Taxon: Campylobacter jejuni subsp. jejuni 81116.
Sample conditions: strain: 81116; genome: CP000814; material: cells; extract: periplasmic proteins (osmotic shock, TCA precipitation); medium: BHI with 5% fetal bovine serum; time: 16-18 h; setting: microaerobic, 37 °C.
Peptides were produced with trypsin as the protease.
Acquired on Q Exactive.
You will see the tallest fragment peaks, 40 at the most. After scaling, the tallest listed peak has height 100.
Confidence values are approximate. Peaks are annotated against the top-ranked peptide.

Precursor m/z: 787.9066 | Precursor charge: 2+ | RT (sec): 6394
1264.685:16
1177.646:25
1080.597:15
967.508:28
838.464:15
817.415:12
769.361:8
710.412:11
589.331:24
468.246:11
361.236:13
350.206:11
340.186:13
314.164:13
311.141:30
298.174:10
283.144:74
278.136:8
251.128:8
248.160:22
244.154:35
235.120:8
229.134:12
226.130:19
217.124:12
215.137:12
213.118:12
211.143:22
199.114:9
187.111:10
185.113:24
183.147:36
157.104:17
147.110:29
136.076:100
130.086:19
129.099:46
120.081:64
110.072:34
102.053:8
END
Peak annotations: {"248.16": "y2+", "710.41": "y6+", "838.46": "y7+", "967.51": "y8+", "1080.60": "y9+", "1177.65": "y10+", "589.33": "y10++", "1264.69": "y11+", "311.14": "b2+", "130.09": "y1-NH3+", "283.14": "a2+", "211.14": "int PL", "298.17": "int SPL", "340.19": "int PLE", "468.25": "int PLEQ", "120.08": "immonium F", "136.08": "immonium Y"}
Interpretation: YFSPLEQSYVITK (high, 99%)
Formula: C75H111N15O22; Error: -2.6 ppm; Bonds covered: 7 of 12; Order taken from the database: Y1-F2, S8-I11, T12-K13